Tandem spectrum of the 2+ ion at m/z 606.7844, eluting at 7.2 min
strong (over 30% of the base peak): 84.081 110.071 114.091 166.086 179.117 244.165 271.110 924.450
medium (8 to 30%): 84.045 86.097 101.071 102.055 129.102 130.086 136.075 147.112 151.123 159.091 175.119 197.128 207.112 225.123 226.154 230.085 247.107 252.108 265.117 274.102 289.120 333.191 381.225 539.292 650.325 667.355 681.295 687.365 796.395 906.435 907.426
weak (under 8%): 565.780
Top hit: [+42.0106]-VM[+15.9949]QEQGTHPK [more likely than not, 80%]; or something unlisted [less likely, 20%]
Marked peaks:
114.091  a1
244.165  y2
110.071  imm(H)
924.450  y8
271.110  b2-H2O
84.081  imm(K-NH3)
147.112  y1
129.102  y1-H2O
907.426  y8-NH3
796.395  y7
101.071  imm(Q)
289.120  b2
539.292  y5
84.045  imm(E-H2O)
667.355  y6
381.225  y3
225.123  b2-CH4SO
226.154  y2-H2O
130.086  y1-NH3
650.325  y6-NH3
102.055  imm(E)
906.435  y8-H2O

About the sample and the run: Origin (species): Homo sapiens. For digestion, trypsin was used. Instrument: Q Exactive HF; fragmentation: HCD.